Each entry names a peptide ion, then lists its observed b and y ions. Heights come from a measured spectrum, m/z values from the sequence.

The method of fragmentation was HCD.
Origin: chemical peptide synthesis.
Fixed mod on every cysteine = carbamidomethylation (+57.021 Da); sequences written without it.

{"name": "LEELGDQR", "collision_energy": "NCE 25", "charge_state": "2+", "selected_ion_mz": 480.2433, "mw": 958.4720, "mz": [175.1190,243.1339,294.6586,303.1775,359.1799,372.1765,418.2045,423.7012,475.2259,485.2606,588.3100,657.3090,717.3526,846.3952], "RelativeIntensity": [3,67,3,24,2,30,4,2,48,7,35,2,100,25], "label": ["y1","b2","y5^2","y2","y6^2","b3","y3","y7^2","y4","b4","y5","b6","y6","y7"]}

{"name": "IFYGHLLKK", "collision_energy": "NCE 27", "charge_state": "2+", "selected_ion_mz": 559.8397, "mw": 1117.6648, "mz": [147.1128,261.1598,275.2078,319.7210,348.2318,388.2918,424.2231,429.7634,481.2445,486.7869,501.3759,503.2976,618.3035,638.4348,695.4563,731.3875,844.4716,858.5196,972.5665,1005.5880], "RelativeIntensity": [25,58,11,2,2,6,3,50,1,2,7,76,7,8,33,13,15,100,11,21], "label": ["y1","b2","y2","y5^2","y6^2","y3","b3","y7^2","b4","b8^2","y4","y8^2","b5","y5","y6","b6","b7","y7","b8","y8"]}

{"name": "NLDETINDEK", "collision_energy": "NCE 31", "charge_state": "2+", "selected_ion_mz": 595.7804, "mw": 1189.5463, "mz": [147.1128,228.1343,276.1554,343.1612,391.1823,472.2038,505.2253,538.7590,573.2515,618.3093,719.3570,848.3996,963.4266,1076.5106], "RelativeIntensity": [5,36,13,10,12,2,26,3,4,16,25,25,100,4], "label": ["y1","b2","y2","b3","y3","b4","y4","y9^2","b5","y5","y6","y7","y8","y9"]}

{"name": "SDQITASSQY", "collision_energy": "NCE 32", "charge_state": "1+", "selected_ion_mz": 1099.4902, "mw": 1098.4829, "mz": [203.0663,310.1397,331.1248,444.2089,545.2566,616.2937,656.2886,703.3257,790.3577], "RelativeIntensity": [12,16,100,27,17,20,8,12,7], "label": ["b2","y2","b3","b4","b5","b6","y6","b7","b8"]}